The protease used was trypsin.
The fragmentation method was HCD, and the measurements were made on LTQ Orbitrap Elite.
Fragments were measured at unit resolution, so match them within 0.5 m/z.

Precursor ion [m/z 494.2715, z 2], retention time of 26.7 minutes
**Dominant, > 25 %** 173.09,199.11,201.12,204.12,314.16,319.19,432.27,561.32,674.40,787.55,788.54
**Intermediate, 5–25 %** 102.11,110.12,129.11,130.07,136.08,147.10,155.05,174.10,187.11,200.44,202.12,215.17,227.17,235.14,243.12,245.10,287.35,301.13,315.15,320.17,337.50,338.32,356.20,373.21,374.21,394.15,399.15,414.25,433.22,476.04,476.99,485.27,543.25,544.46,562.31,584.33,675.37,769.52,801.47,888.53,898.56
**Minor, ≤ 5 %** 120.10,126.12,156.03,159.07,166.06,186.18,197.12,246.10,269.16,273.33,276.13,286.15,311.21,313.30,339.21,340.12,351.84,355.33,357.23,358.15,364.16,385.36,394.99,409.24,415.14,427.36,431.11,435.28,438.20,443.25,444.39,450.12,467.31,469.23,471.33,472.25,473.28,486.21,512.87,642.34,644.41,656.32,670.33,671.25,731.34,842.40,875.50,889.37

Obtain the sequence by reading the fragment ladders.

Precursor: m/z 494.2715; charge: 2+; neutral mass: 986.528 Da.

With water plus a proton (19.018) as the starting point, the y ladder from the C-terminus reads:
y1 147.10: +128.08 = K/Q
y2 204.12: +57.02 = G
y3 319.19: +115.07 = D
y4 432.27: +113.08 = L/I
y5 561.32: +129.05 = E
y6 674.40: +113.08 = L/I
y7 787.55: +113.15 = L/I
What remains between the final y ion and the whole peptide (MH+)? 199.99 = a gap that could be A + E, or C + P, or L/I + S, or T + V

b ladder from the N-terminus, baseline proton = 1.007:
b2 201.12: +200.11 = a gap that could be A + E, or C + P, or L/I + S, or T + V
b3 314.16: +113.04 = L/I
b4 427.36: +113.20 = L/I

So far the sequence reads <gap 200.11>LLELDG(K/Q), with masses in place of the unread parts. Leu and Ile weigh the same, so both are written L.

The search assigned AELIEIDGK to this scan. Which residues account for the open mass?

- AE: calculated 200.080, observed 200.11
The peptide's calculated mass is 986.528 Da.

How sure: high
Assignments: b2 = 201.12; a2 = 173.09; y5 = 561.32; y7 = 787.55; y6 = 674.40; y3 = 319.19; y4 = 432.27; y2 = 204.12; b3 = 314.16; y7 isotope = 788.54; y6 isotope = 675.37; y5-H2O = 543.25; y5 isotope = 562.31; y1 = 147.10; y1-H2O = 129.11; y4 isotope = 433.22; prec-H2O++ = 485.27; y8-H2O = 898.56; y2-NH3 = 187.11; y7-H2O = 769.52; y4-H2O = 414.25; y3-H2O = 301.13; a3 = 286.15; y2-H2O = 186.18; b4 = 427.36; b4-H2O = 409.24